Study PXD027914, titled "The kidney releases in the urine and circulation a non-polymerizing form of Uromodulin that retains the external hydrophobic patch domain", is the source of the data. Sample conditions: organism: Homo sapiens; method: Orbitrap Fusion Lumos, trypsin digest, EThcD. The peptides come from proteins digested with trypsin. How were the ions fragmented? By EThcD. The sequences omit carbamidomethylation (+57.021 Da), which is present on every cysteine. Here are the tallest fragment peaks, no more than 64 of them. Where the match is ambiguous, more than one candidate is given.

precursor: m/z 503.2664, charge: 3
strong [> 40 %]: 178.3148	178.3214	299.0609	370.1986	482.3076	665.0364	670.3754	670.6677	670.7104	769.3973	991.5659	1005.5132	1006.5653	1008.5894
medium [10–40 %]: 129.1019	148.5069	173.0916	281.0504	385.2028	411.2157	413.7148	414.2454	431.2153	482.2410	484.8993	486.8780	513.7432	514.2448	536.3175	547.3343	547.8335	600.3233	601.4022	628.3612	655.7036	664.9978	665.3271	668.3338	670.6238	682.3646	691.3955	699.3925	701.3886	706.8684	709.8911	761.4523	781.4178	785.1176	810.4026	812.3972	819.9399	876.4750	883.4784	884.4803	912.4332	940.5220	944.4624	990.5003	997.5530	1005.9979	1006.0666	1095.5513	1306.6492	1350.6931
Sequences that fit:
- KGGPGWVSPCPIPR: secure
Modified residues: only the fixed ones | Molecular formula: C68H106N20O17S | Monoisotopic mass: 1506.7766 Da | Error: +0.5 ppm | Share of listed intensity explained: 28% | Cleavages seen: 8 of 13 | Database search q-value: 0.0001
Identified fragments:
482.3076  y4
370.1986  y6++
413.7148  y7++
810.4026  z7
1095.5513  z9
1306.6492  z12
682.3646  b7
769.3973  b8
385.2028  b8++
513.7432  b10++
414.2454  c5
600.3233  c6
699.3925  c7
883.4784  c9
1350.6931  c13
514.2448  b10++ 13C